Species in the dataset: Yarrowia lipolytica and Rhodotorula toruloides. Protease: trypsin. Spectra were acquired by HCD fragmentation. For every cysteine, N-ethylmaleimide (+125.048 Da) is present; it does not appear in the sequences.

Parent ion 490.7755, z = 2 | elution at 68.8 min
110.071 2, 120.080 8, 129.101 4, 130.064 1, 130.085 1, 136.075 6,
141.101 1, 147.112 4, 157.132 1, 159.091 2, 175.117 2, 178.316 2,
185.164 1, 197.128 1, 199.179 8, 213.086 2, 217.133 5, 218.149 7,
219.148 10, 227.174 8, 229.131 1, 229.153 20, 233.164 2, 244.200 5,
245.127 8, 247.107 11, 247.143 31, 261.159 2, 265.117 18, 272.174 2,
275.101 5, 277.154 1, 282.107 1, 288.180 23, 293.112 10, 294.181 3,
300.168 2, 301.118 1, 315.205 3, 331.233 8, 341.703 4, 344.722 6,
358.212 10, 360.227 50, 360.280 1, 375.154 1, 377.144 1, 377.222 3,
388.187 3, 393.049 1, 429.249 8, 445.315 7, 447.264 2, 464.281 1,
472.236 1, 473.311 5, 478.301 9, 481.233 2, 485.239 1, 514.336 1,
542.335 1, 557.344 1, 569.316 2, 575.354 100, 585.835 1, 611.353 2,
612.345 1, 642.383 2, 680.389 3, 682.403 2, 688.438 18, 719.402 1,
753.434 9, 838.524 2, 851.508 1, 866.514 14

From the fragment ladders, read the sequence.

Precursor m/z 490.7755, charge 2+, neutral mass 979.536 Da.

y fragments, read from the C-terminus, starting with one water and one proton (19.018):
y1 147.112: +128.094 = K
y2 218.149: +71.037 = A
y3 331.233: +113.084 = L/I
y4 478.301: +147.068 = F
y5 575.354: +97.053 = P
y6 688.438: +113.084 = L/I
y7 851.508: +163.070 = Y
Final y -> MH+: 129.04 = E

Record: peptide EYLPFLAK, matched; mass 979.538 Da, calculated. The masses do not tell L from I, so that choice is not read from the ladders.

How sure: near certain, 99%
Ion assignments: 120.080 [Imm-F]; 129.101 [y1-18]; 130.085 [y1-17]; 136.075 [Imm-Y]; 147.112 [y1]; 217.133 [int PF-28]; 218.149 [y2]; 233.164 [int FL-28]; 245.127 [int PF]; 261.159 [int FL]; 265.117 [a2]; 275.101 [b2-18]; 277.154 [int YL]; 288.180 [y5^2]; 293.112 [b2]; 331.233 [y3]; 344.722 [y6^2]; 358.212 [int LPF]; 388.187 [b3-18]; 429.249 [int PFLA]; 478.301 [y4]; 485.239 [b4-18]; 575.354 [y5]; 688.438 [y6]; 851.508 [y7]